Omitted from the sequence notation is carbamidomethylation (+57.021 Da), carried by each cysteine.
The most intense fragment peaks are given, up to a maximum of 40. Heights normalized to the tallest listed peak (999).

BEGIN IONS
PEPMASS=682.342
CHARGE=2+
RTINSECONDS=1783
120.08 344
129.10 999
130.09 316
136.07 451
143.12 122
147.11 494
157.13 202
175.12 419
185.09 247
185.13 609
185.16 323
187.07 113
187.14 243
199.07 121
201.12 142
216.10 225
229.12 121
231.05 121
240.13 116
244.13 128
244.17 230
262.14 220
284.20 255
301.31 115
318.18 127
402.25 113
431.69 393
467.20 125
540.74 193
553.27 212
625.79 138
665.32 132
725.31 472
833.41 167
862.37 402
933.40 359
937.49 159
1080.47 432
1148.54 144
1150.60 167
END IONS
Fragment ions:
* 147.11 = y1 +K
* 262.14 = y2 +D
* 553.27 = y4 +YQ
* 725.31 = y6 +GD
* 862.37 = y7 +H
* 431.69 = y7^2+
* 933.40 = y8 +A
* 467.20 = y8^2+
* 1080.47 = y9 +F
* 540.74 = y9^2+
* 625.79 = y11^2+ +AV
* 185.13 = b2 +IA
* 284.20 = b3 +V
* 129.10 = y1-18
* 130.09 = y1-17
* 244.13 = y2-18
* 157.13 = a2
* 318.18 = internal-AVF
* 120.08 = immonium F
* 136.07 = immonium Y
Best hit: IAVFAHGDYQDK (90%)
Mods: none
Monoisotopic mass: 1362.6568 Da
Explained intensity: 66%
Backbone bonds with an ion: 9 of 11
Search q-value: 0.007
Stretches of unproven order: G7-D8, Y9-Q10

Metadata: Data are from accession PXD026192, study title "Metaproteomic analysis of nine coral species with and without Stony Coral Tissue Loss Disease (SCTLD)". The sample: organism: Meandrina meandrites; material: coral nubbin (tissue with skeleton). The enzyme used for digestion was trypsin. Acquisition instrument: Orbitrap Fusion Lumos.